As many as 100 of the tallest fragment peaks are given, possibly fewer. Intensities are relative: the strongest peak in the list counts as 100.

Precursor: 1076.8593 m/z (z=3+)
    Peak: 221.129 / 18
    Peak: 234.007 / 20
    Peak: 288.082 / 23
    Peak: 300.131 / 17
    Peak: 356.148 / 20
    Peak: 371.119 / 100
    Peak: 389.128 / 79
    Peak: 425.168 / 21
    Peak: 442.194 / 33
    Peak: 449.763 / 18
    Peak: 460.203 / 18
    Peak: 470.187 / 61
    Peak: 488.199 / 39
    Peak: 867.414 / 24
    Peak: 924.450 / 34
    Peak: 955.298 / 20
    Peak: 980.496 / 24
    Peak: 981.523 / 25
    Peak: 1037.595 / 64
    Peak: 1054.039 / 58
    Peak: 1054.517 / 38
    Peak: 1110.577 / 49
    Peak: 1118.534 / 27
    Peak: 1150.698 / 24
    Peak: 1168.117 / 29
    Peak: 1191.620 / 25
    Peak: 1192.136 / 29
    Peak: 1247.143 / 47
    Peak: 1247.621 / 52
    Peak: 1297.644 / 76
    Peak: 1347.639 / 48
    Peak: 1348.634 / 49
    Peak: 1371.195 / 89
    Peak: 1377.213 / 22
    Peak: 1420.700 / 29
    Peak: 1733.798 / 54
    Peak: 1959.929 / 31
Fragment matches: none
Likeliest peptide: unidentified
Precursor neutral mass: 3227.556 Da

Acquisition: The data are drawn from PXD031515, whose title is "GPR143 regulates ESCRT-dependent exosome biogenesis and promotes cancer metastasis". The sample material stems from Homo sapiens. For these measurements the instrument was Q Exactive.